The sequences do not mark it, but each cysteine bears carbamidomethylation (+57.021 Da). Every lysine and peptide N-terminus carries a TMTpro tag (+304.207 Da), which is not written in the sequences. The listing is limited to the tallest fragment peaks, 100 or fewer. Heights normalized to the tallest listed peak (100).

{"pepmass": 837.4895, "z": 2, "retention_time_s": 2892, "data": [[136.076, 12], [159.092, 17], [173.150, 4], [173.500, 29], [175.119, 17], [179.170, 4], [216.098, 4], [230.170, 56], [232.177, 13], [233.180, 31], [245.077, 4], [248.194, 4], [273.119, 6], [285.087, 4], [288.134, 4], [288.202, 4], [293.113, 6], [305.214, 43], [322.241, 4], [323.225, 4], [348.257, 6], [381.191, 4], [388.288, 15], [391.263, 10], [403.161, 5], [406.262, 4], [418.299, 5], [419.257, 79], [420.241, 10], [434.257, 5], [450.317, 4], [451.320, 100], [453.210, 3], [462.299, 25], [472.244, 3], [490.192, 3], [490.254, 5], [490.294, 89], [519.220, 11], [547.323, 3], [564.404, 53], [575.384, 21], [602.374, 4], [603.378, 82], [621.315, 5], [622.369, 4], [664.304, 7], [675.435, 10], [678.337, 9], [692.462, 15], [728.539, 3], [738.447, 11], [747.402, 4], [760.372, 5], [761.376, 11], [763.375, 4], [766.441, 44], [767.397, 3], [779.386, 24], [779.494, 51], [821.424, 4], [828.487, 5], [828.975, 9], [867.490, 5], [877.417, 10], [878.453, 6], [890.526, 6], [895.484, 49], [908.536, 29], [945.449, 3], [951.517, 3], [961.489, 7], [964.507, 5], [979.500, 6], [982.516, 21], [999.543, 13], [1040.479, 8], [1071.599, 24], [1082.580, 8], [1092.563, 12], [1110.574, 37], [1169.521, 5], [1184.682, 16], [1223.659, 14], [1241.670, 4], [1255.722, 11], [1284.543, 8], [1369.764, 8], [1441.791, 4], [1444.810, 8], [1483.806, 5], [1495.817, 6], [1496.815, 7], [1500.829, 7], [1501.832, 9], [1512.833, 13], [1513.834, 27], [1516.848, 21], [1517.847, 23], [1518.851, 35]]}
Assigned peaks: Y immonium = 136.076, internal SQ = 216.098, internal YE = 293.113, whole tag = 305.214, a1 = 391.263, b1 = 419.257, y1 = 451.320, a2 = 462.299, b2 = 490.294, y2 = 564.404, a3 = 575.384, b3 = 603.378, y3-17 = 675.435, y3 = 692.462, a4 = 738.447, b4 = 766.441, y4 = 779.494, p-18(2+) = 828.487, p-17(2+) = 828.975, a5 = 867.490, b5-17 = 878.453, y5-18 = 890.526, b5 = 895.484, y5 = 908.536, b6-18 = 964.507, b6 = 982.516, y6 = 1071.599, a7 = 1082.580, b7-18 = 1092.563, b7 = 1110.574, y7 = 1184.682, b8 = 1223.659, y8 = 1255.722
First choice: NALYESQLK
Conf.: confident
Molecular formula: C63[13C]14H126N14[15N]4O22
Calculated monoisotopic mass: 1672.9645 Da
Mass error: -0.0 ppm
Intensity explained: 60%
Cleavages seen: 8 of 8
Protein match: Transmembrane protein 181 (Tmem181, A0A8I6GD86)
Organism: Rattus norvegicus

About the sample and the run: Species sampled: Rattus norvegicus. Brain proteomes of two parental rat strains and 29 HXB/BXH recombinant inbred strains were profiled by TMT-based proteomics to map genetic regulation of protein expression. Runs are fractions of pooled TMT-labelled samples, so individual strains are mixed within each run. Enzyme used for proteolysis: trypsin. Which instrument and fragmentation? Orbitrap Fusion and HCD.